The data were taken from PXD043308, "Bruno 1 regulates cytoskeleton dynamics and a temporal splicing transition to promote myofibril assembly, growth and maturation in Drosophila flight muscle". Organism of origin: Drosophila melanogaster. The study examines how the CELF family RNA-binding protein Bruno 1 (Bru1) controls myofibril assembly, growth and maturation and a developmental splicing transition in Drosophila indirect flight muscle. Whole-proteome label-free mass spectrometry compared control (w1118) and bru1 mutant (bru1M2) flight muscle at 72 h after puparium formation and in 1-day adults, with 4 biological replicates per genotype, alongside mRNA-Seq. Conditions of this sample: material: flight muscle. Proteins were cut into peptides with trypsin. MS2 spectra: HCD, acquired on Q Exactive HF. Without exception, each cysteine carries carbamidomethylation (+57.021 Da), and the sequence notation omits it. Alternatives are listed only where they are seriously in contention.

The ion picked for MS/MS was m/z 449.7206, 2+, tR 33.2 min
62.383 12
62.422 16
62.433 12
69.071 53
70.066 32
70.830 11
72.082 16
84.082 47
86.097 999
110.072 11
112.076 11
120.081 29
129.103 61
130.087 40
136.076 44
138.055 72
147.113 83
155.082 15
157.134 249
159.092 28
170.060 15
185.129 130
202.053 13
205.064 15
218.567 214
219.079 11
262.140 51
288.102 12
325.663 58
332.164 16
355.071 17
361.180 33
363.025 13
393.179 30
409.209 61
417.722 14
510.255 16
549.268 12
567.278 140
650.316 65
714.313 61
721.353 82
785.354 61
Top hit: IAM[Oxidation]GTFDK - firm, 99%
Modifications: oxidation on M3; Molecular formula: C39H63N9O13S; Calculated mass: 897.4266 Da; Error: +0.0 ppm; Explained intensity: 77%; Bond coverage: 7 of 7; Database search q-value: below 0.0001; Organism: Drosophila melanogaster; Precursor neutral mass: 897.427 Da
Peak annotations:
62.383 12 n/a
62.422 16 n/a
62.433 12 n/a
69.071 53 n/a
70.066 32 n/a
70.830 11 n/a
72.082 16 n/a
84.082 47 imm(K-NH3)
86.097 999 imm(L/I)
110.072 11 n/a
112.076 11 n/a
120.081 29 imm(F)
129.103 61 y1-H2O
130.087 40 y1-NH3
136.076 44 n/a
138.055 72 n/a
147.113 83 y1
155.082 15 n/a
157.134 249 a2
159.092 28 n/a
170.060 15 n/a
185.129 130 b2
202.053 13 n/a
205.064 15 internal-M[Oxidation]G
218.567 214 n/a
219.079 11 internal-AM[Oxidation]
262.140 51 y2
288.102 12 n/a
325.663 58 n/a
332.164 16 b3
355.071 17 n/a
361.180 33 y7-CH4SO^2+
363.025 13 n/a
393.179 30 y7^2+
409.209 61 y3
417.722 14 prec-CH4SO^2+
510.255 16 y4
549.268 12 y5-H2O
567.278 140 y5
650.316 65 y6-CH4SO
714.313 61 y6
721.353 82 y7-CH4SO
785.354 61 y7